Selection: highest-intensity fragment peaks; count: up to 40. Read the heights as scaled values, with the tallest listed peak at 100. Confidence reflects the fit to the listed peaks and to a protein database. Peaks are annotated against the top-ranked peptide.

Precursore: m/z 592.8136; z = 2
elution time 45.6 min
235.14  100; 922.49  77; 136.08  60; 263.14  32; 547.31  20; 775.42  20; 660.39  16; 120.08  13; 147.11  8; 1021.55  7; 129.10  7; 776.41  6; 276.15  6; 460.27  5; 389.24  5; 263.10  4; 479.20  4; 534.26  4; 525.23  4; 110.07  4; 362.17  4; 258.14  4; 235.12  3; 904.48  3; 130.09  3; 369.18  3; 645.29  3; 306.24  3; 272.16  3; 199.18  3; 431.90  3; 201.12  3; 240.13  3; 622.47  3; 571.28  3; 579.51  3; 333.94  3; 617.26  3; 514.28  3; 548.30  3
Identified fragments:
147.11 y1
276.15 y2
389.24 y3
460.27 y4
547.31 y5
660.39 y6
775.42 y7
922.49 y8
1021.55 y9
263.14 b2
525.23 b4
129.10 y1-H2O
130.09 y1-NH3
258.14 y2-H2O
904.48 y8-H2O
235.14 a2
201.12 internal-IS
263.10 internal-FD
272.16 internal-ISA
362.17 internal-VFD
120.08 Imm-F
136.08 Imm-Y
Suggested sequence: YVFDISALEK, probability 99%
Monoisotopic mass: 1183.6125 Da
Precursor mass error: +0.1 ppm
Bond coverage: 9 of 9
Neutral mass: 1183.613 Da
Order taken from the database: none

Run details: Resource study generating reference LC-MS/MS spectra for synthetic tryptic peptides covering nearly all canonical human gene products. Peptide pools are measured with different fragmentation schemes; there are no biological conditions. The sample: run type: standard. How were the ions fragmented? By HCD. Source: synthetic peptides.